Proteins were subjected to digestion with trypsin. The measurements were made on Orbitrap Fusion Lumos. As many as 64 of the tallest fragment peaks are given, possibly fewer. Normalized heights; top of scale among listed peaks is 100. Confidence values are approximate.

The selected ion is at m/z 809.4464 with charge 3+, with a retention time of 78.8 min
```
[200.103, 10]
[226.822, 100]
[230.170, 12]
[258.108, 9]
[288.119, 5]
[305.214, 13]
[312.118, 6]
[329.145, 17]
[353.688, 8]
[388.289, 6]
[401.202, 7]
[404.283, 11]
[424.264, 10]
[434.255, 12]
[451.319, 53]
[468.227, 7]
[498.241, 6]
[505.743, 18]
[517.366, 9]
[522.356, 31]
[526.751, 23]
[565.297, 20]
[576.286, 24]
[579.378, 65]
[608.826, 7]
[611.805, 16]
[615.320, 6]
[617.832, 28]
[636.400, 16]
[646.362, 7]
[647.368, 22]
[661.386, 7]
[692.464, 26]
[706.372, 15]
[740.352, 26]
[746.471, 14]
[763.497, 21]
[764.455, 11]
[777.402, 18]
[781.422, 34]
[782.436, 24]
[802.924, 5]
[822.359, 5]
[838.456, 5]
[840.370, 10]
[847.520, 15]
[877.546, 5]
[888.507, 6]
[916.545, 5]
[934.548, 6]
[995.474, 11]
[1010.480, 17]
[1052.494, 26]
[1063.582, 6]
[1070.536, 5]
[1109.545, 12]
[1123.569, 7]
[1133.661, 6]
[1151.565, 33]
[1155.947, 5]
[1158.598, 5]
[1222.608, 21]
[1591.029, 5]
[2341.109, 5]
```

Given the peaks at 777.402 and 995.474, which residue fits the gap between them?
They sit 218.072 apart, and that matches tryptophan (W) with dioxidation (residue mass 218.069).

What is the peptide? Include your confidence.
(tmtpro)-NSEAAW(diox)GVAQEAIAIGAK(tmtpro)
How sure: 90%

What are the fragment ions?
451.319: y1+, 522.356: y2+, 579.378: y3+, 692.464: y4+, 763.497: y5+, 706.372: b4+, 777.402: b5+, 995.474: b6+, 1052.494: b7+, 1151.565: b8+, 1222.608: b9+, 746.471: y5-NH3+, 1123.569: a8+, 288.119: int. SEA, 329.145: int. AQE, 305.214: intact tag